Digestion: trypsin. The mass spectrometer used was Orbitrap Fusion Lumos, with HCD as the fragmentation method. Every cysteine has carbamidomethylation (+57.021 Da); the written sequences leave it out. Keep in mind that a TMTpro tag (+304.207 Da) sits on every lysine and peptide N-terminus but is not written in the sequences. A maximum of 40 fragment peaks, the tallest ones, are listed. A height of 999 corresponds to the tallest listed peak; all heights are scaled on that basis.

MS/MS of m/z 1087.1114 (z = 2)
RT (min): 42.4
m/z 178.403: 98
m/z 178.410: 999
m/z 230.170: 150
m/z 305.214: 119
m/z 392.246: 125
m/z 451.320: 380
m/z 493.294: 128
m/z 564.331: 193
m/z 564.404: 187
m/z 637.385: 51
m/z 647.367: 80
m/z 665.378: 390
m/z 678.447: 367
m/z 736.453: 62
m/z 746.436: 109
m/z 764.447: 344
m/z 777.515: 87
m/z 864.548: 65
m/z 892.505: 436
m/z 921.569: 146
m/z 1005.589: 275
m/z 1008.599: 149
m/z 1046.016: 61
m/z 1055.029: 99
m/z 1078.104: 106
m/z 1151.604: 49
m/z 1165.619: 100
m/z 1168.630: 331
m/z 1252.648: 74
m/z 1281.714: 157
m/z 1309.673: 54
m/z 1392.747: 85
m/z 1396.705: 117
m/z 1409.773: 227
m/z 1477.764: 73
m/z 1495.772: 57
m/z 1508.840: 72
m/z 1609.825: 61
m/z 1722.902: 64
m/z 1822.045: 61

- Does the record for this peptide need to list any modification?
  None to report.

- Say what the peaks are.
  305.214 intact tag, 392.246 b1, 451.320 y1, 493.294 b2, 564.331 b3, 564.404 y2, 637.385 a4, 647.367 b4-H2O, 665.378 b4, 678.447 y3, 736.453 a5, 746.436 b5-H2O, 764.447 b5, 777.515 y4, 864.548 y5, 892.505 b6, 921.569 y6, 1005.589 b7, 1008.599 y7, 1078.104 p-H2O++, 1151.604 y8-NH3, 1165.619 b8, 1168.630 y8, 1252.648 b9, 1281.714 y9, 1309.673 b10, 1392.747 y10-NH3, 1396.705 b11, 1409.773 y10, 1477.764 b12-H2O, 1495.772 b12, 1508.840 y11, 1609.825 b13, 1722.902 b14

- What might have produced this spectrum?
  STATVQICSGSVNLK [99%]

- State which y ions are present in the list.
  y1, y2, y3, y4, y5, y6, y7, y8, y9, y10 and y11.

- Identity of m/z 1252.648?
  The peak at m/z 1252.648 is assigned to b9, which represents the first 9 residues (STATVQICS), charge 1+.

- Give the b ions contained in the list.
  b1, b2, b3, b4, b5, b6, b7, b8, b9, b10, b11, b12, b13 and b14.

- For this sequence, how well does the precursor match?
  The m/z should be 1087.1108 in theory, so the error is +0.6 ppm.